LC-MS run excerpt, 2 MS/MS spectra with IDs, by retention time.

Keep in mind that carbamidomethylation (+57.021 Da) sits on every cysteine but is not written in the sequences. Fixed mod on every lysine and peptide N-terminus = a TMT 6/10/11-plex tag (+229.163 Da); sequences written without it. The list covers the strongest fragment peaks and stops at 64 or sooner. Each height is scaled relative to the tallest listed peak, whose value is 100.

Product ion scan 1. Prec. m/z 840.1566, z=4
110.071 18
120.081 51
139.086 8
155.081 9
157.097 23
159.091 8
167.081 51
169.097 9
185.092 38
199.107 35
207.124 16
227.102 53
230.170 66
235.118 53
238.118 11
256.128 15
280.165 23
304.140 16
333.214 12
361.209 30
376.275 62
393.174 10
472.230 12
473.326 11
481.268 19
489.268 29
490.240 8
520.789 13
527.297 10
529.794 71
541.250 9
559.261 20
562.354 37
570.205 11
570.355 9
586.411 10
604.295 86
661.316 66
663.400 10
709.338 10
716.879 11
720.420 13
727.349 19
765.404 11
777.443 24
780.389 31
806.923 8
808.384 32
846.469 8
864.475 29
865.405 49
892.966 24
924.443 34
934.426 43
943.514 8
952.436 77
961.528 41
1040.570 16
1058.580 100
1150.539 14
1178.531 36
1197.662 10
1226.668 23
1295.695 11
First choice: MQN(+0.98)GFGSPEPSLPGTPHS(+79.97)PAPPSGGTWK
Confidence: 0.90
Runners-up: none
Matched intensity: 89% | Neutral mass: 3356.597 Da
Fragment matches: 110.071 -> imm H; 120.081 -> imm F; 155.081 -> internal PG; 157.097 -> internal SP-CO; 159.091 -> imm W; 167.081 -> internal SP-H2O; 169.097 -> internal PA; 185.092 -> internal SP; 199.107 -> internal TP; 207.124 -> internal PH-CO; 227.102 -> internal PE; 230.170 -> tag ion; 235.118 -> internal PH; 238.118 -> internal PGT-H2O; 256.128 -> internal PGT; 333.214 -> a(1); 361.209 -> b(1); 376.275 -> y(1); 481.268 -> y(7)++; 489.268 -> b(2); 490.240 -> internal PGTPH; 520.789 -> y(8)-H2O++; 529.794 -> y(8)++; 562.354 -> y(2); 570.205 -> internal PHS(+79.97)PA; 604.295 -> b(3); 661.316 -> b(4); 663.400 -> y(3); 716.879 -> y(12)-H3PO4++; 720.420 -> y(4); 765.404 -> y(13)-H3PO4++; 777.443 -> y(5); 780.389 -> a(5); 808.384 -> b(5); 846.469 -> y(6)-H2O; 864.475 -> y(6); 865.405 -> b(6); 892.966 -> y(16)-H3PO4++; 924.443 -> a(7); 934.426 -> b(7)-H2O; 943.514 -> y(7)-H2O; 952.436 -> b(7); 961.528 -> y(7); 1040.570 -> y(8)-H2O; 1058.580 -> y(8); 1150.539 -> a(9); 1178.531 -> b(9); 1226.668 -> y(10); 1295.695 -> y(11)-H3PO4

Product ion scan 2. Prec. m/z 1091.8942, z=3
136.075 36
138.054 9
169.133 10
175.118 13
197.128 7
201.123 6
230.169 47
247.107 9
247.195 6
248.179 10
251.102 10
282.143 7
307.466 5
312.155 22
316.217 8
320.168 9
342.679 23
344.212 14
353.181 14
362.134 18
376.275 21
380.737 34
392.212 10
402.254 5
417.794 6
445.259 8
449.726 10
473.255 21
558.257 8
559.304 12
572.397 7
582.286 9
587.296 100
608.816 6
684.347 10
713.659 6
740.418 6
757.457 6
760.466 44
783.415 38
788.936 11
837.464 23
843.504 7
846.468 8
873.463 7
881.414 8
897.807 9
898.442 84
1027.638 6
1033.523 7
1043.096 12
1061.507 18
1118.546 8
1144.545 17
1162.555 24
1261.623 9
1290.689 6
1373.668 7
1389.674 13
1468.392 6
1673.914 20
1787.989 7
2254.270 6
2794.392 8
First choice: NENPVDYTVQIPPSTTYAIT(+79.97)PMKR
Confidence: 0.98
Runners-up: none
Matched intensity: 69% | Neutral mass: 3272.661 Da
Fragment matches: 136.075 -> imm Y; 169.133 -> internal PV-CO; 175.118 -> y(1); 197.128 -> internal PV; 201.123 -> internal TV; 230.169 -> tag ion; 282.143 -> internal PPS; 312.155 -> internal PVD; 316.217 -> a(1); 344.212 -> b(1); 380.737 -> y(4)++; 445.259 -> a(2); 473.255 -> b(2); 559.304 -> a(3); 587.296 -> b(3); 684.347 -> b(4); 740.418 -> y(11)-H3PO4++; 760.466 -> y(4); 783.415 -> b(5); 788.936 -> y(12)-H3PO4++; 837.464 -> y(13)-H3PO4++; 843.504 -> y(5)-H3PO4; 881.414 -> b(6)-NH3; 898.442 -> b(6); 1061.507 -> b(7); 1144.545 -> b(8)-H2O; 1162.555 -> b(8); 1261.623 -> b(9); 1389.674 -> b(10); 1673.914 -> y(13)-H3PO4

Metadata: Source species: Homo sapiens. Proteolysis was carried out with trypsin. Instrument = Q Exactive.